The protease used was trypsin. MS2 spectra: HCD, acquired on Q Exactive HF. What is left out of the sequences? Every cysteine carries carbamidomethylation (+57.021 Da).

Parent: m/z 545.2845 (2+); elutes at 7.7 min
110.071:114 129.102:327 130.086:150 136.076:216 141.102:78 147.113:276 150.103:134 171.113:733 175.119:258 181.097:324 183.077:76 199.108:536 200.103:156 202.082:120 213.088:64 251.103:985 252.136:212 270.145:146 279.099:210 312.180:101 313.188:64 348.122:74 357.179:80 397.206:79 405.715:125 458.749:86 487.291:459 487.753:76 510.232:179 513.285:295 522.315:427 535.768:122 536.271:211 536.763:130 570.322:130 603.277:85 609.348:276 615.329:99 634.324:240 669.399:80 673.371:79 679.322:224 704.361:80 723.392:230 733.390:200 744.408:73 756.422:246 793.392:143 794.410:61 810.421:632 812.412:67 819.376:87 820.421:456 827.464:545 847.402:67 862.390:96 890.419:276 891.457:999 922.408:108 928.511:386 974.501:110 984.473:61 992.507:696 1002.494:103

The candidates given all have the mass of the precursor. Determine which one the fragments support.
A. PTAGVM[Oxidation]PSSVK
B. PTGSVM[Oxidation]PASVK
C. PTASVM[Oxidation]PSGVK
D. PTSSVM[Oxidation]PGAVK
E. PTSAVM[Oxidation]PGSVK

Answer C: PTASVM[Oxidation]PSGVK.

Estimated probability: 0.99
Annotation: [(129.102, "y1-H2O"), (130.086, "y1-NH3"), (147.113, "y1"), (171.113, "a2"), (181.097, "b2-H2O"), (199.108, "b2"), (252.136, "b3-H2O"), (270.145, "b3"), (357.179, "b4"), (487.291, "y5"), (487.753, "y10-H2O++"), (513.285, "prec-CH4SO++"), (536.271, "prec-H2O++"), (536.763, "prec-NH3++"), (570.322, "y6-CH4SO"), (603.277, "b6"), (634.324, "y6"), (733.390, "y7"), (756.422, "y8-CH4SO"), (820.421, "y8"), (827.464, "y9-CH4SO"), (891.457, "y9"), (928.511, "y10-CH4SO"), (974.501, "y10-H2O"), (992.507, "y10")]